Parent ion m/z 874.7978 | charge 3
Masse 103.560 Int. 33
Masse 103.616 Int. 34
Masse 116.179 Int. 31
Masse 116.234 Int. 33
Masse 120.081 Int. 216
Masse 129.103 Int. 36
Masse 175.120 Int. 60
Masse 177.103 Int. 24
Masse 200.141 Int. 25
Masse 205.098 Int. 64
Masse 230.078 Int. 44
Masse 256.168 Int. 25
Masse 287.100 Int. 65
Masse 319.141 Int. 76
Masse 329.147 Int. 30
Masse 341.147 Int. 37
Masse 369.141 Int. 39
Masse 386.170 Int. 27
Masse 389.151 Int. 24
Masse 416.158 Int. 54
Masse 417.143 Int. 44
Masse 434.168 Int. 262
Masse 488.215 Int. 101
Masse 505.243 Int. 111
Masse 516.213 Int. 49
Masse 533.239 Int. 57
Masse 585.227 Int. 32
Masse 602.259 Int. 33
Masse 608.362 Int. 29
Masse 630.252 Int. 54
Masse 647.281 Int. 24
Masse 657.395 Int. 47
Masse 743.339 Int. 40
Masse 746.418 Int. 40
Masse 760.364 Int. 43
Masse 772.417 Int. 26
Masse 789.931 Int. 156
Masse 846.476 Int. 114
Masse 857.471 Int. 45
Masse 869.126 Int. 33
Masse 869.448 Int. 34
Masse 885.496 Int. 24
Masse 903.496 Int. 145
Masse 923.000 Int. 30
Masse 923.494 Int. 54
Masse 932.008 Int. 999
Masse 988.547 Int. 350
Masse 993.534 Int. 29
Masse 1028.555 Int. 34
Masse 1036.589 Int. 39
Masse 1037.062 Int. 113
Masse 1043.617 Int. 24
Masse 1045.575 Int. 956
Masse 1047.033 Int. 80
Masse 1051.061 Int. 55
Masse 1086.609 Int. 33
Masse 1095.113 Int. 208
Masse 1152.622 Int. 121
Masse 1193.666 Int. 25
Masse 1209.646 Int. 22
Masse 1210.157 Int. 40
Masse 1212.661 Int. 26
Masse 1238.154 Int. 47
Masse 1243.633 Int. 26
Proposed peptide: FGNDVNLGNISFEEVISLETLRR
Chance of being right: 0.99
Mass error: +10.2 ppm
Explained intensity: 82%
Bonds covered: 13 of 22
From protein: Phosphosulfolactate synthase (comA, Q6M0J7)
Location: 203-225
Measured neutral mass: 2621.372 Da
Annotated peaks: 120.08 = F immonium; 175.12 = y1; 177.10 = a2; 205.10 = b2; 230.08 = int(ND); 287.10 = int(GND); 319.14 = b3; 329.15 = int(NDV); 386.17 = int(GNDV); 416.16 = b4-H2O; 417.14 = b4-NH3; 434.17 = b4; 505.24 = a5; 516.21 = b5-NH3; 533.24 = b5; 608.36 = y10^2; 630.25 = b6-NH3; 647.28 = b6; 743.34 = b7-NH3; 746.42 = y12^2; 760.36 = b7; 789.93 = y13^2; 846.48 = y14^2; 869.13 = precursor-NH3^3; 903.50 = y15^2; 923.00 = y16-H2O^2; 923.49 = y16-NH3^2; 932.01 = y16^2; 988.55 = y17^2; 1037.06 = y18-NH3^2; 1045.58 = y18^2; 1095.11 = y19^2; 1152.62 = y20^2; 1209.65 = y21^2; 1210.16 = y21^2 iso1; 1238.15 = y22^2

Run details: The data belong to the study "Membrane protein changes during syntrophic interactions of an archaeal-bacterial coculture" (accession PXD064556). The study's record names Nitratidesulfovibrio vulgaris str. Hildenborough and Methanococcus maripaludis S2. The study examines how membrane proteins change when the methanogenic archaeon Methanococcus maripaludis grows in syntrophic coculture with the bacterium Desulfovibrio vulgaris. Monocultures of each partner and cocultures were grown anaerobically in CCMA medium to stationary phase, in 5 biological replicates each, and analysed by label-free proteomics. Conditions of this sample: material: whole cells; medium: CCMA medium, anaerobic, 37 °C; time: stationary phase. The digesting enzyme was trypsin. Mass spectrometer: Orbitrap Exploris 480. Fragmentation method: HCD.